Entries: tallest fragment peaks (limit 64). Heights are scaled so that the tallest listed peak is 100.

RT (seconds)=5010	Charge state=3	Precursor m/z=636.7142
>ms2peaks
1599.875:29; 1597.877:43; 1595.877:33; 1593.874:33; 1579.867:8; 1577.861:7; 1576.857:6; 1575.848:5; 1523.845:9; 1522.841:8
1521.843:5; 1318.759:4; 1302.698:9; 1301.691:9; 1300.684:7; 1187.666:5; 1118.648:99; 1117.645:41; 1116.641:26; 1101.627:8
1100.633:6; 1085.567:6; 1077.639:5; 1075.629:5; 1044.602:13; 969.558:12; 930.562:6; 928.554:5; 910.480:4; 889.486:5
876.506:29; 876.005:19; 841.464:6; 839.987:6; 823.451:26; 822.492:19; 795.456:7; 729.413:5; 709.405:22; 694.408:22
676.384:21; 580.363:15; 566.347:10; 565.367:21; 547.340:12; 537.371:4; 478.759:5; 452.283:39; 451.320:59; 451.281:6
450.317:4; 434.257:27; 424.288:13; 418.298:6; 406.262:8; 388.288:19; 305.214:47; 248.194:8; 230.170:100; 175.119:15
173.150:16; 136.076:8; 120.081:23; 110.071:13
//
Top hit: [+304.2071]-ELEFSK[+304.2071]DK[+304.2071]
P(correct): 0.99
Other possibilities: none close
PTMs: a TMTpro tag on the N-terminus, a TMTpro tag on K6 and a TMTpro tag on K8; Error: +1.2 ppm; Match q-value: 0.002; Protein: ATP-dependent zinc metalloprotease YME1L1 (YME1L1, Q96TA2); Position in protein: 569-576; Residues the ladder does not order: none
Peak identities: 451.320: y1, 305.214: intact tag, 434.257: b1, 823.451: b4, 120.081: imm. F, 676.384: b3, 547.340: b2, 566.347: y2, 406.262: a1, 795.456: a4, 729.413: b7^2, 910.480: b5

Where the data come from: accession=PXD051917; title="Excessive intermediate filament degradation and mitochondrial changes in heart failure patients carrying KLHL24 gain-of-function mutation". The sample analysed here came from Homo sapiens. Protease used: trypsin. Measured on Orbitrap Exploris 480 (HCD).